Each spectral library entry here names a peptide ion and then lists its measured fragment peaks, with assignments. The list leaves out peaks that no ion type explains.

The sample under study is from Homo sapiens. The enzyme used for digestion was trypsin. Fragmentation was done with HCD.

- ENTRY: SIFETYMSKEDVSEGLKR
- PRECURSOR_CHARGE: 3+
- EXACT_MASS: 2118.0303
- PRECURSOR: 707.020
M/Z	Abund	assignment
102.055	0.03	E immonium
120.081	0.34	F immonium
136.076	0.10	Y immonium
173.129	1.00	a2
175.119	0.10	y1
201.124	0.30	b2
216.134	0.03	internal-SK
237.124	0.04	internal-TY-CO
249.123	0.09	internal-FE-CO
265.118	0.03	internal-TY
277.118	0.13	internal-FE
303.213	0.02	y2
345.203	0.02	y6++
348.192	0.06	b3
360.156	0.04	internal-FET-H2O
378.166	0.06	internal-FET
394.737	0.02	y7++
473.320	0.08	y4
580.820	0.03	y10++
602.361	0.04	y5
624.333	0.07	y11++
640.312	0.11	y16+++
689.394	0.16	y6
689.853	0.11	y12++
771.385	0.16	y13++
788.464	0.08	y7
813.402	0.03	y14-NH3++
821.909	0.26	y14++
822.417	0.34	y14++ 13C
877.426	0.05	y15-H2O++
877.924	0.06	y15-NH3++
886.432	0.21	y15++
903.493	0.07	y8
950.958	0.05	y16-H2O++
959.965	0.55	y16++
1014.513	0.03	y9-H2O
1032.533	0.11	y9
1160.627	0.04	y10
1247.661	0.08	y11
1378.710	0.04	y12
Probability correct: 0.99

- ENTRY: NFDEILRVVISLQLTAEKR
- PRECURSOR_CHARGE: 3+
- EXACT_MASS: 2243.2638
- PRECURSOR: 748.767
M/Z	Abund	assignment
120.082	0.23	F immonium
175.120	0.26	y1
201.124	0.15	internal-IS
234.125	0.95	a2
242.152	0.06	internal-LQ
262.120	0.30	b2
303.215	0.37	y2
377.147	0.05	b3
414.242	0.13	y3-H2O
414.738	0.15	y7-NH3++
432.259	0.06	y3
444.737	0.25	b7++
479.792	0.06	y8++
494.270	0.15	b8++
503.297	0.26	y4
506.190	0.15	b4
523.305	0.04	y9++
543.801	0.22	b9++
604.346	0.93	y5
634.855	0.17	b11-H2O++
643.862	0.04	b11++
699.425	0.04	y6-H2O
717.430	0.93	y6
743.099	0.10	prec-NH3+++
756.968	0.05	y13++
757.468	0.06	y13++ 13C
813.512	0.16	y14++
827.474	0.06	y7-H2O
828.467	0.24	y7-NH3
845.490	0.86	y7
870.053	0.25	y15++
888.464	0.16	b7
934.579	0.25	y16++
958.570	0.25	y8
983.579	0.17	y17-NH3++
987.531	0.36	b8
992.089	0.68	y17++
992.589	1.00	y17++ 13C
1028.590	0.04	y9-NH3
1045.609	0.55	y9
1065.627	0.05	y18++
1086.605	0.47	b9
1158.681	0.23	y10
1199.680	0.23	b10
1286.720	0.21	b11
1287.729	0.21	b11 13C
1399.797	0.11	b12
Probability correct: 0.99